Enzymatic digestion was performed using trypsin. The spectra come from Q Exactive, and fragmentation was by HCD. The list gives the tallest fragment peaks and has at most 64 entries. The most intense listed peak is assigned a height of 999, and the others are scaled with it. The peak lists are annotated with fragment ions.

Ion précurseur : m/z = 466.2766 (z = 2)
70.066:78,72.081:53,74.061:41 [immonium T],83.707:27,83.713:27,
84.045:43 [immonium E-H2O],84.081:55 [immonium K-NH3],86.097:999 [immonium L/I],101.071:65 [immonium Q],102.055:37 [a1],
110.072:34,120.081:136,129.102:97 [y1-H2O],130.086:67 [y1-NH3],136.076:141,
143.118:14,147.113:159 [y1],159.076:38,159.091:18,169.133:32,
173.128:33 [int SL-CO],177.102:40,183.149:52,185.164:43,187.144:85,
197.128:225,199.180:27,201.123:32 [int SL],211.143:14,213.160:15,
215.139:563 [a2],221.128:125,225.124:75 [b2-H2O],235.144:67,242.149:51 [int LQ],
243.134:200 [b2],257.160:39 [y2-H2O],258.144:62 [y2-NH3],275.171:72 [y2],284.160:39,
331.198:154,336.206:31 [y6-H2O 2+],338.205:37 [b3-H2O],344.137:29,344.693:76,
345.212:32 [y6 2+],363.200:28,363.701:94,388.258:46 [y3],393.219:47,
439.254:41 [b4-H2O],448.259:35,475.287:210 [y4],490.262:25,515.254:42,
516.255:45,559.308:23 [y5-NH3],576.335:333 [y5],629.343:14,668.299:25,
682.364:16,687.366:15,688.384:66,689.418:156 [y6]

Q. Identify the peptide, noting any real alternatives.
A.
  ELLTSLQK	99%

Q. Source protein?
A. Ketoreductase domain-containing protein (PSYICH_LOCUS8297, A0A9P0CQE6), residues 42 to 49.